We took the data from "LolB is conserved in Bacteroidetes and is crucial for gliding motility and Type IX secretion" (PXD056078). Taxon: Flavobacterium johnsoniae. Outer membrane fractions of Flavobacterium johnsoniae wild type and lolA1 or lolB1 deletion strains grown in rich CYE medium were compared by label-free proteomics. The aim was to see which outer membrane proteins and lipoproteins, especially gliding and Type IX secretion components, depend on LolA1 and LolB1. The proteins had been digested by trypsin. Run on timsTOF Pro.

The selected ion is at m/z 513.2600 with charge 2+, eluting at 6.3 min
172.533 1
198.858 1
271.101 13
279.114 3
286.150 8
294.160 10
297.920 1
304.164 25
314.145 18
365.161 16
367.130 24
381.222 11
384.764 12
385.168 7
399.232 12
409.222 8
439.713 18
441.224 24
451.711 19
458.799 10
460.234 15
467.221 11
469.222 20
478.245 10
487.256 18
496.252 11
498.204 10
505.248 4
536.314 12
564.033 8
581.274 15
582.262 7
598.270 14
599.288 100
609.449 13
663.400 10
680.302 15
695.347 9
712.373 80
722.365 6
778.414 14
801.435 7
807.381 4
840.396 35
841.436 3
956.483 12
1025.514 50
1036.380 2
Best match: ANQLSAHER
Chance of being right: 0.95
Modified residues: none; Calculated monoisotopic mass: 1024.5050 Da; Precursor mass error: +0.4 ppm; Explained intensity: 50%; Bond coverage: 4 of 8; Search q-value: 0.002
Interpreted peaks: a3 at 286.150; y2 at 304.164; b3 at 314.145; b4-H2O at 409.222; y3 at 441.224; y8-NH3 2+ at 469.222; b5-H2O at 496.252; y5-H2O at 581.274; y5-NH3 at 582.262; y5 at 599.288; y6-NH3 at 695.347; y6 at 712.373; b7 at 722.365; precursor at 1025.514